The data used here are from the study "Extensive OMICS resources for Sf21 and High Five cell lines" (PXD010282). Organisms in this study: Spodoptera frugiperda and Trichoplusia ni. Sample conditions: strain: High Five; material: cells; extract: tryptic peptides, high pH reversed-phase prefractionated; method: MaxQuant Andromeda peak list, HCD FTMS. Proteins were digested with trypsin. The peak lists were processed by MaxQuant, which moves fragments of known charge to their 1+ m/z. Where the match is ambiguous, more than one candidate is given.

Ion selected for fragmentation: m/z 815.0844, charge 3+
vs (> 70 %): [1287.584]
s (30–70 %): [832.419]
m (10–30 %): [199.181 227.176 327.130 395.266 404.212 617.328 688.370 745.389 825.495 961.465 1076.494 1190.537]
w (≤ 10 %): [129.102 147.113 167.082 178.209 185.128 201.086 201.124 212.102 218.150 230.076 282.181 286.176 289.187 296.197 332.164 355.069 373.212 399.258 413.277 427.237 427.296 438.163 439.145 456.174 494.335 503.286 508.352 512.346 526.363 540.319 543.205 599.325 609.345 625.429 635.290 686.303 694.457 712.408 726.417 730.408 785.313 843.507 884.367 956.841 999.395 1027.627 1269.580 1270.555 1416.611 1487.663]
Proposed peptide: ILLSVVSMLAEPNDESGANVDAAK
Assignment confidence: almost certain
Mods: none
Calculated mass: 2442.2312 Da
Precursor error: +0.1 ppm
Intensity explained: 86%
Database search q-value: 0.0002
Order not shown by the fragments: L3-S4, S7-M8
Peak assignments: y1-H2O 129.102, y1 147.113, int. LA 185.128, a2 199.181, int. AE 201.086, y2-NH3 201.124, int. PN 212.102, y2 218.150, b2 227.176, int. ND 230.076, int. SVV 286.176, y3 289.187, int. PND 327.130, int. SML 332.164, int. SVVS 373.212, y4 404.212, int. LLSV 413.277, b4 427.296, int. EPND 456.174, y5 503.286, b5-H2O 508.352, b5 526.363, int. PNDES 543.205, y6-H2O 599.325, y6 617.328, b6 625.429, y13-H2O^2+ 635.290, y7 688.370, b7-H2O 694.457, y8 745.389, b8-H2O 825.495, y9 832.419, b8 843.507, y10 961.465, b10 1027.627, y11 1076.494, y12 1190.537, y13-H2O 1269.580, y13-NH3 1270.555, y13 1287.584, y14 1416.611, y15 1487.663